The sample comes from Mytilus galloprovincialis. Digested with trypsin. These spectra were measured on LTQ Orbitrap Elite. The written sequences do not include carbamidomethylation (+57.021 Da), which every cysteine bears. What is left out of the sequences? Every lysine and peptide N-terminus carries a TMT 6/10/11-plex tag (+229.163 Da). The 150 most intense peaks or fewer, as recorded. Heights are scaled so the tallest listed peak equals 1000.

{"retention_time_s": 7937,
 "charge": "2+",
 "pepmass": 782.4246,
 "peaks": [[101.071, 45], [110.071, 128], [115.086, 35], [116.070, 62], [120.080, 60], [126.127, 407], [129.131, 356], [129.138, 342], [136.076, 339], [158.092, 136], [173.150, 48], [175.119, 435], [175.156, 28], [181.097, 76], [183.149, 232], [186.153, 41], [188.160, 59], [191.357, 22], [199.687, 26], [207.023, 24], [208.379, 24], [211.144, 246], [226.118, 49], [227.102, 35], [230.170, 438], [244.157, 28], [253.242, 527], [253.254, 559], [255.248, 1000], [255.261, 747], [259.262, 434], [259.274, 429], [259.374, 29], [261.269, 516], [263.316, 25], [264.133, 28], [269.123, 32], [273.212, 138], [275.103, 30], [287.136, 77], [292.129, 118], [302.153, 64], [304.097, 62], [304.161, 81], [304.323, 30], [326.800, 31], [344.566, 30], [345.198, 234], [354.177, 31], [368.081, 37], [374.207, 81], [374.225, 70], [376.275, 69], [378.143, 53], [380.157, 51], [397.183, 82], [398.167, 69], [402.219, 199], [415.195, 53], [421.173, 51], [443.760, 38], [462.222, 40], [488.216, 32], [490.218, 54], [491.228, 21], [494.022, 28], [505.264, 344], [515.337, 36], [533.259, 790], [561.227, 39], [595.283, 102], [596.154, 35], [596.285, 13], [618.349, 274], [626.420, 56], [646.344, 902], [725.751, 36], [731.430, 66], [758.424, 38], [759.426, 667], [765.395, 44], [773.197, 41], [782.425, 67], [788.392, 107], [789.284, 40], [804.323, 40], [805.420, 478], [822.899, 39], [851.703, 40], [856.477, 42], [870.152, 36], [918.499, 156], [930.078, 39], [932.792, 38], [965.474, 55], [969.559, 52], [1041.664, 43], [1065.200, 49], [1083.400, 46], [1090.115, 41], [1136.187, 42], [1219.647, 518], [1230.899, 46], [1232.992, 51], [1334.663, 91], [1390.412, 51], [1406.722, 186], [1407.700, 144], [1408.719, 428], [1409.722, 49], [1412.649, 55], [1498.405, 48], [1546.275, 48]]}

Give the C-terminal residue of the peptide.
Arginine, written R.

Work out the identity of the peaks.
immonium Q at 101.071; reporter ion at 126.127; reporter ion at 129.131; reporter ion at 129.138; immonium Y at 136.076; y1-NH3 at 158.092; y1 at 175.119; tag ion at 230.170; y2-NH3 at 287.136; internal GMI at 302.153; y2 at 304.161; b1 at 345.198; internal PIY at 374.207; a2 at 374.225; b2 at 402.219; y3-NH3 at 415.195; internal YQE at 421.173; a3 at 505.264; b3 at 533.259; y4 at 595.283; y4+i at 596.285; a4 at 618.349; b4 at 646.344; a5 at 731.430; b5 at 759.426; p^2 at 782.425; y6-NH3 at 788.392; y6 at 805.420; b6 at 856.477; y7 at 918.499; b7 at 969.559; y10 at 1219.647

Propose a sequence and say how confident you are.
1. DGMIIPIYQER - 99%

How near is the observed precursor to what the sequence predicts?
That is an error of +1.1 ppm, since the calculated m/z is 782.4238.

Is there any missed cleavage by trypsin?
Zero.

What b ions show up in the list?
b1, b2, b3, b4, b5, b6 and b7.

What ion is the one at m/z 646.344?
m/z 646.344 is assigned as b4, that is, the first 4 residues (DGMI), charge 1+.